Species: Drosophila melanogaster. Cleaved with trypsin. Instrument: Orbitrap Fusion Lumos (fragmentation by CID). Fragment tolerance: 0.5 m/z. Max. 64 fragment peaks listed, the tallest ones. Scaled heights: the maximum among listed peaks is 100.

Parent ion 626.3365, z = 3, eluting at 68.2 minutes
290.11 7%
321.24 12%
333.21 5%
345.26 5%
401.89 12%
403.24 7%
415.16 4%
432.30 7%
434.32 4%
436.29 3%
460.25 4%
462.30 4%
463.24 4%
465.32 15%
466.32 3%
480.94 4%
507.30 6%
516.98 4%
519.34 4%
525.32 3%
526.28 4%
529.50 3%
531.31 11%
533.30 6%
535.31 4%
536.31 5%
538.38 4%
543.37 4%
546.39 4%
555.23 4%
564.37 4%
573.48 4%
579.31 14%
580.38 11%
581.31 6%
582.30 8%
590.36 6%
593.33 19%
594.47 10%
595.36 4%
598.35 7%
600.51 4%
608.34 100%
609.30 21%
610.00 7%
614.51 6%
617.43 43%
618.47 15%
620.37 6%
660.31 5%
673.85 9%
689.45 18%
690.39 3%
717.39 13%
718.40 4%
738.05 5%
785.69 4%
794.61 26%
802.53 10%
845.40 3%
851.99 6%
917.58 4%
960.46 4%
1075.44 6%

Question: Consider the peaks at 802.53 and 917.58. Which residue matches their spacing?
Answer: The residue matching the gap of 115.05 is aspartate (D), residue mass 115.03.

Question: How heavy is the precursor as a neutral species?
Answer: Taking the proton mass 1.00728 off the m/z and then multiplying by 3 gives 1875.988 Da.

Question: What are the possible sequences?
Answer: (+304.21)-TLVALDDQGEQLDR, 99%

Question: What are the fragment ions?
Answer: 290.11 is y2 +DR; 403.24 is y3 +L; 531.31 is y4 +Q; 660.31 is y5 +E; 717.39 is y6 +G; 845.40 is y7 +Q; 960.46 is y8 +D; 1075.44 is y9 +D; 538.38 is y9++; 519.34 is b2 +(+304.21)-TL; 689.45 is b4 +VA; 802.53 is b5 +L; 401.89 is b5++; 917.58 is b6 +D; 673.85 is b10++; 794.61 is b12++ +QL; 851.99 is b13++ +D; 690.39 is b4 13C; 718.40 is y6 13C

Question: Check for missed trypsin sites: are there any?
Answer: None present.